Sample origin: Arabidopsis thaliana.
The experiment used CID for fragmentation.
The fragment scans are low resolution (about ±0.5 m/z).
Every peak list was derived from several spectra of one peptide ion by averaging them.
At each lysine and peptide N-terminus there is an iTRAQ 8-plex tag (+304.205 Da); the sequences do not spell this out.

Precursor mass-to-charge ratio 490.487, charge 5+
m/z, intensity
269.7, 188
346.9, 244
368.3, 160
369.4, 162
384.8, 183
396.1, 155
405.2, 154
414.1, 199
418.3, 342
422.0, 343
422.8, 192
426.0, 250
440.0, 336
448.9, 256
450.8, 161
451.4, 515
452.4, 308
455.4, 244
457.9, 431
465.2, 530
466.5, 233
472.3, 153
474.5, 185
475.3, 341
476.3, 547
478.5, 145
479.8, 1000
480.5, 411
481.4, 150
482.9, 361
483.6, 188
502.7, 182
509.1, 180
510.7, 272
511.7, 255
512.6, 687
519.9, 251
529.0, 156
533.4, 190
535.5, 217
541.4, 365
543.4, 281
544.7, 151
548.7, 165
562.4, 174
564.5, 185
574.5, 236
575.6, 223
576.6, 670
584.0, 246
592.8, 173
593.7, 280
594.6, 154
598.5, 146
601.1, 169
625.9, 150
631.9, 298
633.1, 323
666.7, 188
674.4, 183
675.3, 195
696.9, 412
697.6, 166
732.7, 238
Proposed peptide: KITAELQAASSSDSK
How sure: 0.99
Mods: only the fixed ones; Chemical formula: C84[13C]21H182N27[15N]3O35; Calculated monoisotopic mass: 2447.3999 Da
Peak annotations: {"369.4": "b1++", "426.0": "b2++", "451.4": "y1", "457.9": "y6++", "476.3": "b3++", "529.0": "y8++", "576.6": "b5++", "592.8": "y9++", "633.1": "b6++", "696.9": "b7++", "732.7": "b8++"}